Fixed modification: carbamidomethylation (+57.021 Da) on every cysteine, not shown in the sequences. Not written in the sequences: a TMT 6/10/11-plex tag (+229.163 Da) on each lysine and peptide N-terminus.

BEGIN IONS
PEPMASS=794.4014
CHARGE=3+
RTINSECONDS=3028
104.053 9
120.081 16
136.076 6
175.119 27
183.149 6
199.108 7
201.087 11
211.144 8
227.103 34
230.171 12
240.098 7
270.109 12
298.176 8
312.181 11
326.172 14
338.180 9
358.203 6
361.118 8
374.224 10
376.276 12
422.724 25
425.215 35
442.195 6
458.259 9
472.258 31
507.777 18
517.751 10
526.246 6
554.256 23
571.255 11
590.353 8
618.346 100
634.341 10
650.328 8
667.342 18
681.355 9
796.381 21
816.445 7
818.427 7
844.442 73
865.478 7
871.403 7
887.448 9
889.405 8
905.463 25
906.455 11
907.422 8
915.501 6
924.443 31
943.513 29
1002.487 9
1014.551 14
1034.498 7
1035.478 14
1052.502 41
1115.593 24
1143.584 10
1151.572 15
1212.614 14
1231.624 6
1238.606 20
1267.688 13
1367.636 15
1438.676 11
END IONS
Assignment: GSPFPEVAESVQQELESYR
Estimated probability: 99%
Modified residues: only the fixed ones
Formula: C102[13C]4H162N25[15N]O36
Matched intensity: 68%
Cleavages seen: 15 of 18
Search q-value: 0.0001
Protein: Sec1 family domain-containing protein 1 (Scfd1, Q62991)
Protein positions: 326-344
Observed mass: 2380.182 Da
Residues whose order the peaks leave open: G1-S2, P3-F4, P5-E6
Fragment ions: 175.119 y1, 338.180 y2, 425.215 y3, 554.256 y4, 667.342 y5, 796.381 y6, 924.443 y7, 1052.502 y8, 1151.572 y9, 1238.606 y10, 1367.636 y11, 1438.676 y12, 374.224 b2, 618.346 b4, 844.442 b6, 943.513 b7, 1014.551 b8, 1143.584 b9, 907.422 y7-NH3, 1034.498 y8-H2O, 1035.478 y8-NH3, 517.751 y8-H2O^2+, 1212.614 b10-H2O, 590.353 a4, 816.445 a6, 1115.593 a9, 199.108 internal PE-CO, 201.087 internal AE, 227.103 internal PE, 326.172 internal PEV, 120.081 imm. F, 136.076 imm. Y, 230.171 cleaved tag

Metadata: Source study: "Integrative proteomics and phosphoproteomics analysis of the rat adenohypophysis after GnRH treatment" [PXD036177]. organism=Rattus norvegicus. Recorded for this sample: material: adenohypophysis; multiplexed conditions: negative control and GnRH (gonadorelin) treated. Protein digestion was performed with trypsin. Fragmentation by HCD; spectra measured on Q Exactive HF.